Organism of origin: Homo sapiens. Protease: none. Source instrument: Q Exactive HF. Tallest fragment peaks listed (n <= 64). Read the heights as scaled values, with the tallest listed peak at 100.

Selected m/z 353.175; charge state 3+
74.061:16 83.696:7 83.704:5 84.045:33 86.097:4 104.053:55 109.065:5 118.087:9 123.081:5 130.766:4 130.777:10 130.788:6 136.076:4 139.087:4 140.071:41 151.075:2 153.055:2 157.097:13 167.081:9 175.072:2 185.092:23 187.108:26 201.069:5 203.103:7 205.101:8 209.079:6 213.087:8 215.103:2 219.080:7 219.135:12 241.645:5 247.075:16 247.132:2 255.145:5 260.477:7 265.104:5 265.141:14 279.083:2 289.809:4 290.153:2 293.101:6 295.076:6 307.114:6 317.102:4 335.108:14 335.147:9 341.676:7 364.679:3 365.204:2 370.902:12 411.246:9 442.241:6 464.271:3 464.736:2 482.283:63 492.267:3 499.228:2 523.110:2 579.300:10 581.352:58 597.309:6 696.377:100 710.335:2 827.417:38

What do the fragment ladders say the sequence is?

The precursor, m/z 353.175 with charge state 3+, has neutral mass 1056.503 Da.

Take water plus a proton (19.018) as the start and read the y series from the C-terminus:
y1 118.087: +99.069 = V
y2 255.145: +137.058 = H
y3 411.246: +156.101 = R
y4 482.283: +71.037 = A
y5 581.352: +99.069 = V
y6 696.377: +115.025 = D
y7 827.417: +131.040 = M
Last y -> MH+ (whole peptide): 230.09 = a gap that may be E + T, or M + V (this step gives no order)

These steps get as far as <gap 230.09>MDVARHV, leaving the gaps open.

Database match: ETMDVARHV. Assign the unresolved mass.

230.09: ET, 230.090 by calculation
Calculated mass 1056.502 Da; observed 1056.503 Da.

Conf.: 99%
Peak annotations:
mz,ion
118.087,y1
255.145,y2
411.246,y3
482.283,y4
241.645,y4^2
581.352,y5
696.377,y6
827.417,y7
464.736,y8^2
464.271,y4-H2O
213.087,b2-H2O
203.103,a2
187.108,int DV-CO
215.103,int DV
219.080,int MD-CO
247.075,int MD
365.204,int ARH
442.241,int DVAR
74.061,immonium T
84.045,immonium E-H2O
104.053,immonium M